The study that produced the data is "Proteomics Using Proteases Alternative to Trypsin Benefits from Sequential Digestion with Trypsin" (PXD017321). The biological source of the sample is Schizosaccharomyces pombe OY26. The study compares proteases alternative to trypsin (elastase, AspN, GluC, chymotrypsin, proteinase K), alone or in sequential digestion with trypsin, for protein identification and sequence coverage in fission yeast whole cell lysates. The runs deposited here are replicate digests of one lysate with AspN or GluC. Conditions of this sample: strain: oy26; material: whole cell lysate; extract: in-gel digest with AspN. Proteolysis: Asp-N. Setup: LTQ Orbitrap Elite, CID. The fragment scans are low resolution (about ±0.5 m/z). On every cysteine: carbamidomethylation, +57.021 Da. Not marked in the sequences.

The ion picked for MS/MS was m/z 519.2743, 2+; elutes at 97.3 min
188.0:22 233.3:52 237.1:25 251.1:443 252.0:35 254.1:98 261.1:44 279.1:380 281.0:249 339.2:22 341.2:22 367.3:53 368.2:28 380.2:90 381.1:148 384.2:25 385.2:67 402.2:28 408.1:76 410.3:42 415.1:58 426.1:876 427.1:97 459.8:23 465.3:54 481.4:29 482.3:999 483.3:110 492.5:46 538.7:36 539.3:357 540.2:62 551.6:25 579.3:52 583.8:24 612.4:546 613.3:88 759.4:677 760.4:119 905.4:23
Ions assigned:
  402.2 y3
  612.4 y5
  759.4 y6
  380.2 y6 2+
  279.1 b2
  426.1 b3
  539.3 b4
  384.2 y3-H2O
  385.2 y3-NH3
  481.4 y4-H2O
  482.3 y4-NH3
  261.1 b2-H2O
  408.1 b3-H2O
  251.1 a2
  427.1 b3 iso1
  483.3 y4-NH3 iso1
  540.2 b4 iso1
  613.3 y5 iso1
  760.4 y6 iso1
Best candidate: DYFLPRLN (prob. 99%)
Mods: none
Elemental formula: C49H72N12O13
Calculated monoisotopic mass: 1036.5342 Da
Precursor mass error: -0.1 ppm
Share of listed intensity explained: 82%
Protein: Small ribosomal subunit protein uS5 (rps2, O74892)
Protein positions: 69-76
Organism: Schizosaccharomyces pombe
Neutral mass: 1036.534 Da